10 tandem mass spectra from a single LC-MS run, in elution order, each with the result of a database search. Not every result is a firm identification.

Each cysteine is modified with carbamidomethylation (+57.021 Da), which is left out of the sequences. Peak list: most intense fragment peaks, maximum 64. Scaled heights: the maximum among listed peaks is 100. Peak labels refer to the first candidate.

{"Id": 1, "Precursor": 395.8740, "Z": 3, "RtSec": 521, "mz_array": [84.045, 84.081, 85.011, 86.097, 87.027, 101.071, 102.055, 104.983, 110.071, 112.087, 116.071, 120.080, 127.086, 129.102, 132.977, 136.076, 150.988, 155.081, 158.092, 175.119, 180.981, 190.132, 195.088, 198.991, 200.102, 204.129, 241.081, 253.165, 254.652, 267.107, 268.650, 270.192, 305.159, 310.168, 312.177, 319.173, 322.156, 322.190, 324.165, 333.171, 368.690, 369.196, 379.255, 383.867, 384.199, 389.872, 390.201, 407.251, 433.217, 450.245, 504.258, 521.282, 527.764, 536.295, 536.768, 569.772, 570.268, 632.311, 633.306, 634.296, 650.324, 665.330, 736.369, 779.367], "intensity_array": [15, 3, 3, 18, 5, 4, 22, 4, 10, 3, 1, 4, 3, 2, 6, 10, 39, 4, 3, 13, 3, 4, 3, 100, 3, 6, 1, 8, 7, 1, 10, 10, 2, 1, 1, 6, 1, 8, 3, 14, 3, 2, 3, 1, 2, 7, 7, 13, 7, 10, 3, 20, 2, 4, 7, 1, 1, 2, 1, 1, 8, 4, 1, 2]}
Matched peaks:
175.12	y1
322.19	y2
450.25	y3
521.28	y4
650.32	y5
779.37	y6
536.77	y8++
270.19	b2
407.25	b3
204.13	b3++
536.30	b4
268.65	b4++
665.33	b5
333.17	b5++
736.37	b6
368.69	b6++
158.09	y1-NH3
305.16	y2-NH3
433.22	y3-NH3
504.26	y4-NH3
632.31	y5-H2O
527.76	y8-H2O++
253.17	b2-NH3
127.09	b2-NH3++
324.17	b5-H2O++
379.26	a3
389.87	parent-H2O+++
390.20	parent-NH3+++
200.10	int. AQ
267.11	int. HE
84.05	immonium E-H2O
86.10	immonium L/I
101.07	immonium Q
102.06	immonium E
110.07	immonium H
112.09	immonium R-NH3
120.08	immonium F
Sequence: IRHEEAQFR, 0.99

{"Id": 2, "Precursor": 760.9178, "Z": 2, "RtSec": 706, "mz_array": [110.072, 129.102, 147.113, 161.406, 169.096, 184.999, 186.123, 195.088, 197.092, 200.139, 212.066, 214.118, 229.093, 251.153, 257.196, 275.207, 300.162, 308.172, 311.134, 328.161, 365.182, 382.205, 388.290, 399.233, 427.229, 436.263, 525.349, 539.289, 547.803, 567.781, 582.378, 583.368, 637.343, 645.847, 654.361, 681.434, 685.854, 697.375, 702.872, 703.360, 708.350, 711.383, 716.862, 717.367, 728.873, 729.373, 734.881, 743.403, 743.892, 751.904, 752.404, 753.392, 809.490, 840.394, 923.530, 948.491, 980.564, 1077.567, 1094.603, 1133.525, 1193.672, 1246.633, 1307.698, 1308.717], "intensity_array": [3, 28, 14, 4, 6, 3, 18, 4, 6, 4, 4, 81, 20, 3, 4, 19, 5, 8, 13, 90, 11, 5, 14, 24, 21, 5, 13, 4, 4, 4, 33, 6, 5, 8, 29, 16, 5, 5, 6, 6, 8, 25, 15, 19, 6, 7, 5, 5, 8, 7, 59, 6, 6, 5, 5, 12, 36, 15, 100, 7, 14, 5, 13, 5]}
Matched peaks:
147.11	y1
275.21	y2
388.29	y3
525.35	y4
681.43	y6
809.49	y7
923.53	y8
980.56	y9
1094.60	y10
547.80	y10++
1193.67	y11
654.36	y12++
711.38	y13++
214.12	b2
328.16	b3
427.23	b4
840.39	b8
1246.63	b12
129.10	y1-H2O
257.20	y2-H2O
1077.57	y10-NH3
539.29	y10-NH3++
645.85	y12-NH3++
702.87	y13-NH3++
197.09	b2-NH3
311.13	b3-NH3
186.12	a2
300.16	a3
399.23	a4
751.90	parent-H2O++
752.40	parent-NH3++
195.09	int. GH
229.09	int. NN
308.17	int. GHL
436.26	int. GHLK
110.07	immonium H
Sequence: VNNVNGNQVGHLKK, 0.99

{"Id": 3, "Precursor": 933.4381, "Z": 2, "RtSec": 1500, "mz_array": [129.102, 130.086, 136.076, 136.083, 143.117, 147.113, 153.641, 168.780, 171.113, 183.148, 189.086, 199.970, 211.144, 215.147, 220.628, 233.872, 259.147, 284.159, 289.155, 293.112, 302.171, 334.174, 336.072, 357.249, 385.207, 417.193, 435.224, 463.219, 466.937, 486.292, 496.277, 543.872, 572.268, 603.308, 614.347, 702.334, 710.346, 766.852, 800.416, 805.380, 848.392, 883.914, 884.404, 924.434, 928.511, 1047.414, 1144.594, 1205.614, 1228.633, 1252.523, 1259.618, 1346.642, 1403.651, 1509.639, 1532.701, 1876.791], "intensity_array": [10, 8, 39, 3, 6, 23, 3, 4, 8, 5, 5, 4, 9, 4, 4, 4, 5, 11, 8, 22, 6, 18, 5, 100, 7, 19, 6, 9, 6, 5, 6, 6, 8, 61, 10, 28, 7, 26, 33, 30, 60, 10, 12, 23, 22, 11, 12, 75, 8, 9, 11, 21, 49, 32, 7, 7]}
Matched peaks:
147.11	y1
357.25	y3
486.29	y4
614.35	y6
800.42	y8
928.51	y9
1144.59	y11
1259.62	y12
1346.64	y13
1403.65	y14
702.33	y14++
1532.70	y15
766.85	y15++
848.39	y16++
883.91	y17++
171.11	b2
334.17	b3
463.22	b4
1252.52	b12
1509.64	b15
129.10	y1-H2O
130.09	y1-NH3
143.12	a2
435.22	a4
924.43	parent-H2O++
183.15	int. PL-CO
211.14	int. PL
293.11	int. YE
136.08	immonium Y
Sequence: VAYEGSDSEKGEGAEPLK, 0.99

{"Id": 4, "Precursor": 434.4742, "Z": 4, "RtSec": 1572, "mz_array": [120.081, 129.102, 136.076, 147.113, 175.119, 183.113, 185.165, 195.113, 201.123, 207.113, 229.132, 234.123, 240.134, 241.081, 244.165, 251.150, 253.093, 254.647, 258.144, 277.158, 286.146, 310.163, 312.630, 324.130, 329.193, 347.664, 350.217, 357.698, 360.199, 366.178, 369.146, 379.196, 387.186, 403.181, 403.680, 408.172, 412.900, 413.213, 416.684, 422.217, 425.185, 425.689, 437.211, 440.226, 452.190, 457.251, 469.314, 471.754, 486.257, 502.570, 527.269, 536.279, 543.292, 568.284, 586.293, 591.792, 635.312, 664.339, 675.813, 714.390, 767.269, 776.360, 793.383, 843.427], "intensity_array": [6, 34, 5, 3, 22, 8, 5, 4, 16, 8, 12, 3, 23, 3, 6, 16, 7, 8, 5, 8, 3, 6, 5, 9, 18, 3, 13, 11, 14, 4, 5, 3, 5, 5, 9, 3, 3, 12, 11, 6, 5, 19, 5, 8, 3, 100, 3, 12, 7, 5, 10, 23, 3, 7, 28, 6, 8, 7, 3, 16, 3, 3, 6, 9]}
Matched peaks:
175.12	y1
360.20	y3
457.25	y4
229.13	y4++
586.29	y5
714.39	y6
357.70	y6++
843.43	y7
422.22	y7++
471.75	y8++
350.22	b3
536.28	b5
664.34	b6
793.38	b7
286.15	y2-NH3
440.23	y4-NH3
568.28	y5-H2O
413.21	y7-H2O++
527.27	y9-H2O++
591.79	y10-NH3++
776.36	b7-NH3
185.17	a2
240.13	int. EK-H2O
251.15	int. LH
253.09	int. HN(+0.98)
258.14	int. EK
324.13	int. HN(+0.98)A
366.18	int. LHN(+0.98)
387.19	int. EKE
437.21	int. LHN(+0.98)A
452.19	int. HN(+0.98)AQ
486.26	int. EVEK
Sequence: VLHN(+0.98)AQEVEKEPGQR, 0.70 or VLHNAQ(+0.98)EVEKEPGQR, 0.30

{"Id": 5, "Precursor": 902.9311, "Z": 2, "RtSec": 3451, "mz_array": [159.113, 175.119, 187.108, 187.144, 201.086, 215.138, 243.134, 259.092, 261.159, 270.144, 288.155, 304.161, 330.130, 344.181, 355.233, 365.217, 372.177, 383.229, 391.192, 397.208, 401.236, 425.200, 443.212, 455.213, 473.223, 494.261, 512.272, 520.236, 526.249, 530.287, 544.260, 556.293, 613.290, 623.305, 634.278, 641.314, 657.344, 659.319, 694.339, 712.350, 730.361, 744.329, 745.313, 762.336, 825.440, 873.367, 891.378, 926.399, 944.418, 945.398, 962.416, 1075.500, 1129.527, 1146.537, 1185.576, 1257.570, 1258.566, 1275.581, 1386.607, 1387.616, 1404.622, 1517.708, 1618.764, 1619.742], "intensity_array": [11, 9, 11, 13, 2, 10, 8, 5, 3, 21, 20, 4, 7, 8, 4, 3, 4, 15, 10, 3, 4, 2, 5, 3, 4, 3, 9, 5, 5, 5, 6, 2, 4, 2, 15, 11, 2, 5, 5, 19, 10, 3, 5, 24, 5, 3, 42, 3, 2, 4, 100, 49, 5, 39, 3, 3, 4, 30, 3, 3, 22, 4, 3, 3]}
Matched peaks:
175.12	y1
304.16	y2
391.19	y3
520.24	y4
634.28	y5
762.34	y6
891.38	y7
962.42	y8
1075.50	y9
1146.54	y10
1275.58	y11
1404.62	y12
1517.71	y13
1618.76	y14
187.11	b2
288.16	b3
401.24	b4
530.29	b5
659.32	b6
730.36	b7
744.33	y6-H2O
745.31	y6-NH3
873.37	y7-H2O
945.40	y8-NH3
1257.57	y11-H2O
1386.61	y12-H2O
270.14	b3-H2O
383.23	b4-H2O
512.27	b5-H2O
641.31	b6-H2O
712.35	b7-H2O
825.44	b8-H2O
159.11	a2
187.14	int. TL-CO
201.09	int. EA
215.14	int. TL
243.13	int. LE
259.09	int. EE
330.13	int. EEA
344.18	int. TLE
372.18	int. LEE
443.21	int. LEEA
473.22	int. TLEE
1258.57	y11-H2O isotope
1387.62	y12-H2O isotope
Sequence: SVTLEEAIAEQNESER, 0.99

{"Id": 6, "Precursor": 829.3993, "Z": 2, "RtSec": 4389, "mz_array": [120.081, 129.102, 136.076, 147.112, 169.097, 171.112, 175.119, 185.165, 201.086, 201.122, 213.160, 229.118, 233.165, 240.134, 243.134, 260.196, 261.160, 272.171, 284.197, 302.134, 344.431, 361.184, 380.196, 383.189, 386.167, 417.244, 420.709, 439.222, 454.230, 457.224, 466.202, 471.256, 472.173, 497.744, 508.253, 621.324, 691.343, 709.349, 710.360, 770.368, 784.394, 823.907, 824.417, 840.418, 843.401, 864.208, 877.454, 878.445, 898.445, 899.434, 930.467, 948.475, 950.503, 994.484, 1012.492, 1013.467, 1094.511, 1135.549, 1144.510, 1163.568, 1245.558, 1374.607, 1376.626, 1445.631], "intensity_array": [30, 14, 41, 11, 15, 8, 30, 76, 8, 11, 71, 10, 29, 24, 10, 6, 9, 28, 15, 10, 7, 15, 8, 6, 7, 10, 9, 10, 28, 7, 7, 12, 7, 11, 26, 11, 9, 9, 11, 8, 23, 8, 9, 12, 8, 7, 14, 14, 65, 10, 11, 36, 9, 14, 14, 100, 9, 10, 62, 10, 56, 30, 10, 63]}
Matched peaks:
175.12	y1
361.18	y3
508.25	y4
784.39	y6
898.45	y7
1013.47	y8
1144.51	y9
1245.56	y10
1374.61	y11
1445.63	y12
213.16	b2
284.20	b3
185.17	a2
171.11	int. VA
201.09	int. AE
233.17	int. LF-CO
261.16	int. LF
302.13	int. AET
120.08	immonium F
136.08	immonium Y
Sequence: IVAETMN(+0.98)NYLFGER, 0.90 or IVAETMNN(+0.98)YLFGER, 0.10

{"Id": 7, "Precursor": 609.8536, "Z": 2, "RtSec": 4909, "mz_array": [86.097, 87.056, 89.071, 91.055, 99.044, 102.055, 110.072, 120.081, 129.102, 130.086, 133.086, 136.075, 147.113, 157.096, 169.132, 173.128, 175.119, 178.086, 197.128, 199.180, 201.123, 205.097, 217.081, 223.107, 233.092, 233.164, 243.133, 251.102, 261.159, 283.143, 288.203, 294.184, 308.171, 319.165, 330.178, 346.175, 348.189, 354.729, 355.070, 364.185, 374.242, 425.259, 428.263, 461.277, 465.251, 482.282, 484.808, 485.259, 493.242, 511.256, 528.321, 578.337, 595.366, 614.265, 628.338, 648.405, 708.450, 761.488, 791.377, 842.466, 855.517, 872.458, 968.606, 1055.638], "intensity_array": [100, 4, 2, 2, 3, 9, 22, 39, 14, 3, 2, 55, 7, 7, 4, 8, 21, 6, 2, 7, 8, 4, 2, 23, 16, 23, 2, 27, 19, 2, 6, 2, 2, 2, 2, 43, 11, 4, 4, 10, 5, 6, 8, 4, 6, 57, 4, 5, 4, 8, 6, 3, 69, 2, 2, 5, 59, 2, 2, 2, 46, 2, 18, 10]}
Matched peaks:
175.12	y1
288.20	y2
425.26	y3
482.28	y4
595.37	y5
708.45	y6
354.73	y6++
855.52	y7
428.26	y7++
968.61	y8
484.81	y8++
1055.64	y9
528.32	y9++
251.10	b2
364.19	b3
511.26	b4
578.34	y5-NH3
233.09	b2-H2O
346.18	b3-H2O
493.24	b4-H2O
223.11	a2
173.13	int. SL-CO
201.12	int. SL
233.16	int. LF-CO
261.16	int. LF
308.17	int. LGH
330.18	int. SLF-H2O
348.19	int. SLF
374.24	int. LFI
461.28	int. SLFI
86.10	immonium L/I
110.07	immonium H
120.08	immonium F
136.08	immonium Y
Sequence: YSLFILGHLR, 0.99

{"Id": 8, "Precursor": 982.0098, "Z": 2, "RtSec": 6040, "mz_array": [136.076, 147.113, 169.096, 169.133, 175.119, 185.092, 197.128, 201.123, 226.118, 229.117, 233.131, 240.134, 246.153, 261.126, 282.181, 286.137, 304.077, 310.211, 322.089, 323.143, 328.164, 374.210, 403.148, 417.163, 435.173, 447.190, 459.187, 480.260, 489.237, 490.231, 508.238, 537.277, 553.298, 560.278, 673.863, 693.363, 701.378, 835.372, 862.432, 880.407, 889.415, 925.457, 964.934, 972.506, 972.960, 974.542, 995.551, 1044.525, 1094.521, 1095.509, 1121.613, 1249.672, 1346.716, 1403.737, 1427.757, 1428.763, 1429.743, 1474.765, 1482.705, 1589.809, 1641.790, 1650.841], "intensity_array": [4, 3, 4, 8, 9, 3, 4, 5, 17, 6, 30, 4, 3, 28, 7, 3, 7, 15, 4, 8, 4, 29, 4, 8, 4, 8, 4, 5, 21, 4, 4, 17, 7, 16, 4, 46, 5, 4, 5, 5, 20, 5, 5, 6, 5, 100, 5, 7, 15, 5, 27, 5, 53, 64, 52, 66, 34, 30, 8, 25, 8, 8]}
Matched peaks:
175.12	y1
246.15	y2
480.26	y4
537.28	y5
693.36	y7
974.54	y10
1121.61	y11
1249.67	y12
1346.72	y13
673.86	y13++
1403.74	y14
1474.77	y15
1589.81	y16
261.13	b2
374.21	b3
489.24	b4
560.28	b5
197.13	b2-CH4SO
310.21	b3-CH4SO
553.30	b6-CH4SO
233.13	a2
169.10	int. PA
201.12	int. LD-CO
226.12	int. PQ
229.12	int. LD
282.18	int. PAI
Sequence: M(+15.99)LLDAGPQFPAIGVGSFAR, 0.99

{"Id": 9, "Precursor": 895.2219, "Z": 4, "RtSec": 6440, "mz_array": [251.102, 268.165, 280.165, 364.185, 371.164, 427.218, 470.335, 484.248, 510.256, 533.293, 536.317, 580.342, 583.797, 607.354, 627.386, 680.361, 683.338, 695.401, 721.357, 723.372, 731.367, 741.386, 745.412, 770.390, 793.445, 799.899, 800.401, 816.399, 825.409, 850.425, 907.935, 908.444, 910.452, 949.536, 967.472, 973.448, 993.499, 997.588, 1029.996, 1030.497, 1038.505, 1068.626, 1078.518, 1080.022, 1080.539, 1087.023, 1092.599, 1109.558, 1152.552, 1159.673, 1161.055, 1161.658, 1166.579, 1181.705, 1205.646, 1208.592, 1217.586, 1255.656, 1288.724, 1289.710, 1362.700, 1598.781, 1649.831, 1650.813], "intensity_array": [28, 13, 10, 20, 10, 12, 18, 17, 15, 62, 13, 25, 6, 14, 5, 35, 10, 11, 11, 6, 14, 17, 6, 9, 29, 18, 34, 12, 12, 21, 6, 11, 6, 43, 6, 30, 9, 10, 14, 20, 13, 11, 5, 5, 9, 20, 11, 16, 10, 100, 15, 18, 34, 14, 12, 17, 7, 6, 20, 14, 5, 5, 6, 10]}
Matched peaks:
533.29	y5
680.36	y6
793.45	y7
949.54	y9
1159.67	y11
580.34	y11++
1288.72	y12
371.16	b3
484.25	b4
741.39	b6
967.47	b8
1038.51	b9
1109.56	b10
1166.58	b11
583.80	b11++
1362.70	b13
1649.83	b16
825.41	b16++
723.37	b6-H2O
816.40	b16-H2O++
1030.00	b20-NH3++
1080.02	b21-H2O++
1080.54	b21-NH3++
268.17	int. PLG
427.22	int. EPTV
627.39	int. PLGVLF
1030.50	b20-NH3++ isotope
Sequence: NQQLKEPEAAGPVGTEPTVETLEPLGVLFPSTTK, 0.90

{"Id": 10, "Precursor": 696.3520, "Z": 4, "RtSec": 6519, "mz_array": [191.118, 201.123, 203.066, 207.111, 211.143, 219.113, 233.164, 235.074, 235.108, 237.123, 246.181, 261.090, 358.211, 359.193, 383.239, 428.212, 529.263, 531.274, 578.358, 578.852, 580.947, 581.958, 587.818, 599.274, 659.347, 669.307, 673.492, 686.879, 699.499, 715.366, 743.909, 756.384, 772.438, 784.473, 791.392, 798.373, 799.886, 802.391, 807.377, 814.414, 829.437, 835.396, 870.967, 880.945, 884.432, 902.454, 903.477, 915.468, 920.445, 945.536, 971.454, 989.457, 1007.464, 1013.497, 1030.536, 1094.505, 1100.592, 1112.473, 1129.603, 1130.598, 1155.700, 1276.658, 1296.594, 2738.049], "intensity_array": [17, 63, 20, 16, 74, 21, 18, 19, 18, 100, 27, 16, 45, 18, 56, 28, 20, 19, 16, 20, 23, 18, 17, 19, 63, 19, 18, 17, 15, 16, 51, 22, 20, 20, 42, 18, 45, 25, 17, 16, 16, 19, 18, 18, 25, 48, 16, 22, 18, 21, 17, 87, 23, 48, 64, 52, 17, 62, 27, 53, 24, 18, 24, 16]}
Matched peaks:
246.18	y2
383.24	y3
1030.54	y8
1129.60	y9
743.91	y12++
203.07	b2
1112.47	b9
1296.59	b11
870.97	y15-NH3++
358.21	int. PLF
Sequence: SDLFFHDYSIAPLFVQENYIHVK, 0.90

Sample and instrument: The sample was taken from Homo sapiens. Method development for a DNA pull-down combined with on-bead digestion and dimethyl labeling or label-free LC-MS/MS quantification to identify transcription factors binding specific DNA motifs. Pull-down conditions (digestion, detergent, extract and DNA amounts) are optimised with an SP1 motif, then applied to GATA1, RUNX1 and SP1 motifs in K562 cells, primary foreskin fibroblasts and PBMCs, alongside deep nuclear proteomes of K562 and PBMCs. Recorded for this sample: method: label-free. Digest: trypsin. Method used for fragmentation: HCD.